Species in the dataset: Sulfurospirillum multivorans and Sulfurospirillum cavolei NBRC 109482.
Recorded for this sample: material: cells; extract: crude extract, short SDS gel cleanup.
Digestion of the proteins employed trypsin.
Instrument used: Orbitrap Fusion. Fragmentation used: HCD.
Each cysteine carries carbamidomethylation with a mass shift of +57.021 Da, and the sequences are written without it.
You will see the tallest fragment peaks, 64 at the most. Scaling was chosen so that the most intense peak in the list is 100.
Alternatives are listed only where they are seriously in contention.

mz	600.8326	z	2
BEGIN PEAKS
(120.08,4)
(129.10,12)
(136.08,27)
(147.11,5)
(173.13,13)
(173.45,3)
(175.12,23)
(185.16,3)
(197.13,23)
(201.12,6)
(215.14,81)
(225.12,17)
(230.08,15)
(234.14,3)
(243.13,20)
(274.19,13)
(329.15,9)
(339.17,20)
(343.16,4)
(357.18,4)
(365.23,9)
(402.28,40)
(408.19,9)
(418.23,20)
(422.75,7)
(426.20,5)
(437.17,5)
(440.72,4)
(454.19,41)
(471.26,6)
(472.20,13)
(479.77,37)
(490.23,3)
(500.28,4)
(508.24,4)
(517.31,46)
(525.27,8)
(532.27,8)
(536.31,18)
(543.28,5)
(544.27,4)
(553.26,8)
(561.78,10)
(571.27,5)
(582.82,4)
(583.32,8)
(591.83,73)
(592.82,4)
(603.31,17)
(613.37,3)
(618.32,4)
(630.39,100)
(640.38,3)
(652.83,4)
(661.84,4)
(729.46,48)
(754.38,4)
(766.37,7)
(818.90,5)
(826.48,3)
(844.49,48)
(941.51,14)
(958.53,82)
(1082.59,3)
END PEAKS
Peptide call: ELNDVIDKVR [very strong, 99%]
Precursor mass error: -0.3 ppm
Share of listed intensity explained: 77%
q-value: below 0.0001
Protein match: RNA-binding domain-containing protein (SMUL_1975, A0AA86E035)
What each peak is: [(175.12, "y_1"), (274.19, "y_2"), (402.28, "y_3"), (517.31, "y_4"), (630.39, "y_5"), (729.46, "y_6"), (365.23, "y_6++"), (844.49, "y_7"), (422.75, "y_7++"), (958.53, "y_8"), (479.77, "y_8++"), (536.31, "y_9++"), (243.13, "b_2"), (357.18, "b_3"), (472.20, "b_4"), (571.27, "b_5"), (500.28, "y_4-NH3"), (613.37, "y_5-NH3"), (826.48, "y_7-H2O"), (941.51, "y_8-NH3"), (471.26, "y_8-NH3++"), (225.12, "b_2-H2O"), (339.17, "b_3-H2O"), (454.19, "b_4-H2O"), (553.26, "b_5-H2O"), (215.14, "a_2"), (543.28, "a_5"), (591.83, "p-H2O++"), (230.08, "int ND"), (329.15, "int NDV"), (343.16, "int LND")]
Apparently also in the isolation window: SLGENKNHIEISANEYANPSSK, charge 4, m/z 601.30; its peaks: y_1 147.11, b_2 201.12, y_2 234.14, y_4 418.23, y_5 532.27, y_6 603.31, y_7 766.37